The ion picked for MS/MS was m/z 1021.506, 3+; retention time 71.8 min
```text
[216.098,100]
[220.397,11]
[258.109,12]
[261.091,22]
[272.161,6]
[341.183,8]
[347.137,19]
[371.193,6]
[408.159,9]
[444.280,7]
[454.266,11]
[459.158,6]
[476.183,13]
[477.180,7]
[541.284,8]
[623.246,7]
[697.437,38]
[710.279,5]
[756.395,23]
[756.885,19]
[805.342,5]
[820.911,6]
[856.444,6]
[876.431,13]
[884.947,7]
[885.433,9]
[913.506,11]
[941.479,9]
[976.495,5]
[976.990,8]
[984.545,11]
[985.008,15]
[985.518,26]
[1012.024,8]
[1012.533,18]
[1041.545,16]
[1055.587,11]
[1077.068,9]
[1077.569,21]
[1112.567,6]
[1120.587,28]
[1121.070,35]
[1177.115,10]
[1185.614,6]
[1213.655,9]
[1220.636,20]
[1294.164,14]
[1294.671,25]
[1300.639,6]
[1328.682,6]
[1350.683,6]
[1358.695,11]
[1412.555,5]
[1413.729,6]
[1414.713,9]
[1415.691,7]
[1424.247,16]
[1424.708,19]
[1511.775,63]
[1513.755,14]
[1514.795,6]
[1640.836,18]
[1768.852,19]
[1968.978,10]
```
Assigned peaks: y4 at 444.280 | y6 at 697.437 | y8 at 913.506 | y9 at 984.545 | y10 at 1055.587 | y12 at 1213.655 | y14 at 1414.713 | y15 at 1511.775 | y15^2 at 756.395 | y16 at 1640.836 | y16^2 at 820.911 | y17 at 1768.852 | y17^2 at 884.947 | y18^2 at 941.479 | y19 at 1968.978 | y19^2 at 985.008 | y20^2 at 1041.545 | y21^2 at 1077.068 | y22^2 at 1120.587 | y23^2 at 1177.115 | y24^2 at 1220.636 | y25^2 at 1294.164 | y26^2 at 1358.695 | b2 at 216.098 | b3 at 347.137 | b4 at 476.183 | b5 at 623.246 | b6 at 710.279 | y17-NH3^2 at 876.431 | y19-NH3^2 at 976.495 | y27-NH3^2 at 1415.691 | b4-NH3 at 459.158 | b7-H2O at 805.342 | internal QE at 258.109 | internal ME at 261.091 | internal ISA at 272.161 | internal IQE at 371.193 | internal MEF at 408.159 | y19-NH3^2 iso1 at 976.990 | y19^2 iso1 at 985.518 | y21^2 iso1 at 1077.569 | y25^2 iso1 at 1294.671
Top candidate: SQMEFSISALSIQEPSNGTAASEPRPLSK
Est. probability: 0.99
Modifications: none; Formula: C130H212N36O47S; Calculated monoisotopic mass: 3061.5026 Da; Matched intensity: 74%; Bonds covered: 20 of 28; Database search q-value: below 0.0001; Protein: Uncharacterized protein C1orf198 (C1orf198, Q9H425); Taxon: Homo sapiens; Neutral mass: 3061.496 Da; Order taken from the database: S1-Q2, S16-N17, G18-T19, S22-E23, P24-R25, P26-K29

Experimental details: The sample analysed here came from Homo sapiens. Recorded for this sample: strain: HEK293; material: cell lysate; extract: GFP-Trap affinity pull-down. Proteolysis: trypsin. Instrument and fragmentation method: Q Exactive HF-X, HCD.